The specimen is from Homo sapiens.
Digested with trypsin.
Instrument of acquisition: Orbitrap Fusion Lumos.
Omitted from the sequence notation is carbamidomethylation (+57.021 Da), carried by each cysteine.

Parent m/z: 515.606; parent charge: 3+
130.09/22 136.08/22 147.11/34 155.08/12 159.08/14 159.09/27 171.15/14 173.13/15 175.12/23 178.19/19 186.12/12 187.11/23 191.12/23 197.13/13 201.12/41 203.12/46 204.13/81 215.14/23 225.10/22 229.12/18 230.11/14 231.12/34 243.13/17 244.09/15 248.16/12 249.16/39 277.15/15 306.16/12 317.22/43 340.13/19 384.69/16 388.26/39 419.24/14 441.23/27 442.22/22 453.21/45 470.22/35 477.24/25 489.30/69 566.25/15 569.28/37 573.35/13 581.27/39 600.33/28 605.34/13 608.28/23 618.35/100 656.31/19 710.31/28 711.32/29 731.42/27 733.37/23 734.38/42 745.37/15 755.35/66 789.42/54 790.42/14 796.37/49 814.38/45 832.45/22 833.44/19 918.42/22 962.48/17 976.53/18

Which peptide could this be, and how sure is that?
{"FANHVSGTLETALGK": "99%"}

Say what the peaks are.
618.35 is y6+; 204.13 is y2+; 489.30 is y5+; 796.37 is b8-H2O+; 814.38 is b8+; 317.22 is y3+; 388.26 is y4+; 569.28 is b5+; 147.11 is y1+; 600.33 is y6-H2O+; 731.42 is y7+; 191.12 is a2+; 187.11 is y2-NH3+; 130.09 is y1-NH3+; 656.31 is b6+; 976.53 is y10+; 186.12 is y2-H2O+

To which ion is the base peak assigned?
m/z 618.35 is labelled y6+, which refers to the last 6 residues (ETALGK), charge 1+.

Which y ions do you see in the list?
y1, y2, y3, y4, y5, y6, y7 and y10.

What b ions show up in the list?
b5, b6 and b8.

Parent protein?
Gasdermin-E (GSDME, O60443), residues 84 to 98.